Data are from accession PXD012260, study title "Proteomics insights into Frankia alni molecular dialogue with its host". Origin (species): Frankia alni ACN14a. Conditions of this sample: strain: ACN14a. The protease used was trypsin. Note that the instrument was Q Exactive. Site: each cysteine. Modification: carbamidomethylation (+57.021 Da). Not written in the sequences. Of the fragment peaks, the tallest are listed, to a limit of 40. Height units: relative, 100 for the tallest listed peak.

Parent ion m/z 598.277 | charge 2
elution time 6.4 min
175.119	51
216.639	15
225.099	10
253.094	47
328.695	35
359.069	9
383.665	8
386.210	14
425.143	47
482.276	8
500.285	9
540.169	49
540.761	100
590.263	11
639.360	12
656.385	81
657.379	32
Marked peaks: y1+ = 175.119 | a2+ = 225.099 | b2+ = 253.094 | y5++ = 328.695 | y6++ = 386.210 | b4+ = 425.143 | int(PEVR) = 482.276 | b5+ = 540.169 | y9++ = 540.761 | y5-NH3+ = 639.360 | y5+ = 656.385
Plausible peptides:
#1 DHGDDPEVRR [firm]
Mods: none
Theoretical neutral mass: 1194.5378 Da
Protein: Enolase-phosphatase E1 (mtnC, Q0RQV6)
Observed mass: 1194.539 Da
Stretches of unproven order: G3-D4, P6-R9